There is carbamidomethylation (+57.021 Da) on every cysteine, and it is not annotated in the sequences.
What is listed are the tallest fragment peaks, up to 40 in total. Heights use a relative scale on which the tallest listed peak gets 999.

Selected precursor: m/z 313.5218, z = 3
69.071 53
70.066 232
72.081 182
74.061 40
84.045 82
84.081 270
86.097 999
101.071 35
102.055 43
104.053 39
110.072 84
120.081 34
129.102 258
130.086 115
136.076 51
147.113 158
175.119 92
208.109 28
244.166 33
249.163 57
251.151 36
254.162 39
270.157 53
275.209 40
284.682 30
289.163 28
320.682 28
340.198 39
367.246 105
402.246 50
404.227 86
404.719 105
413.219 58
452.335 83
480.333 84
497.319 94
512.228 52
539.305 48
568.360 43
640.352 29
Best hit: LQEAPRPK
Match confidence: 90%
Formula: C41H71N13O12
Calculated mass: 937.5345 Da
Precursor mass error: +9.6 ppm
Bonds covered: 4 of 7
From protein: E1A-binding protein p400 (EP400, Q96L91)
Residues: 802-809
Taxon: Homo sapiens
Precursor neutral mass: 937.544 Da
Peaks accounted for: [(147.113, "y1"), (74.061, "y1++"), (244.166, "y2"), (497.319, "y4"), (249.163, "y4++"), (568.360, "y5"), (284.682, "y5++"), (129.102, "y1-H2O"), (130.086, "y1-NH3"), (340.198, "y6-H2O++"), (404.227, "y7-H2O++"), (404.719, "y7-NH3++"), (254.162, "internal-PR"), (70.066, "P immonium"), (84.045, "E-H2O immonium"), (84.081, "K-NH3 immonium"), (86.097, "L/I immonium"), (101.071, "Q immonium"), (102.055, "E immonium")]

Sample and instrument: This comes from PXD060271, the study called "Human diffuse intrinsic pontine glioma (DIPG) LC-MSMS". Material from Homo sapiens was analysed. The proteins underwent trypsin digestion. Spectra from Q Exactive HF, fragmentation method HCD.